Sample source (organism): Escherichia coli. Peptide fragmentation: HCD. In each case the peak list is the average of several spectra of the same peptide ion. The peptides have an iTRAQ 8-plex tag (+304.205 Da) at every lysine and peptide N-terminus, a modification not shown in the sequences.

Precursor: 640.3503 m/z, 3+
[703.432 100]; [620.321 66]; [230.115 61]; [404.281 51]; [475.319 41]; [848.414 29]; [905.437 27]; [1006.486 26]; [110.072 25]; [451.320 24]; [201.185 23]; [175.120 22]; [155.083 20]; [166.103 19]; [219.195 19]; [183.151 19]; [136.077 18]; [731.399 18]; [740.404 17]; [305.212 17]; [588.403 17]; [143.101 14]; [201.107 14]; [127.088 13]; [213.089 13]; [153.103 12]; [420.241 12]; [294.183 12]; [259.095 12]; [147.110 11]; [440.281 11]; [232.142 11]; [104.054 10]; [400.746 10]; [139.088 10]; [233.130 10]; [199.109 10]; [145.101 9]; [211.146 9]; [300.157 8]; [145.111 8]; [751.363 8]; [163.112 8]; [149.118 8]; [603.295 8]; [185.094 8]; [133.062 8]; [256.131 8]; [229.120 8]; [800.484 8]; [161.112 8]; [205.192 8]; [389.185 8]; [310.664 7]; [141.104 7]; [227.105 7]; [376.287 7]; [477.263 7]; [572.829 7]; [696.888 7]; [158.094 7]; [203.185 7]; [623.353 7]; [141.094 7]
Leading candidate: VALDPLTGPMPYQGR
Match confidence: secure, 99%
Formula: C79[13C]7H139N22[15N]O24S
Calculated mass: 1918.0289 Da
From protein: Succinate--CoA ligase [ADP-forming] subunit beta (sucC, P0A836)
Organism: Escherichia coli
Order not shown by the fragments: P11-Q13
Interpreted peaks:
b4 703.432
y5 620.321
b1 404.281
b2 475.319
y7 848.414
y8 905.437
y9 1006.486
y1 175.120
GP internal 155.083
PL-CO internal 183.151
imm(Y) 136.077
cleaved tag 305.212
b3 588.403
GP-CO internal 127.088
DP internal 213.089
y2 232.142
imm(M) 104.054
PL internal 211.146
ALD internal 300.157
y6 751.363
y5-NH3 603.295
DP-CO internal 185.094
TGP internal 256.131
LD internal 229.120
b5 800.484
PYQ internal 389.185
y5++ 310.664
a1 376.287
y1-NH3 158.094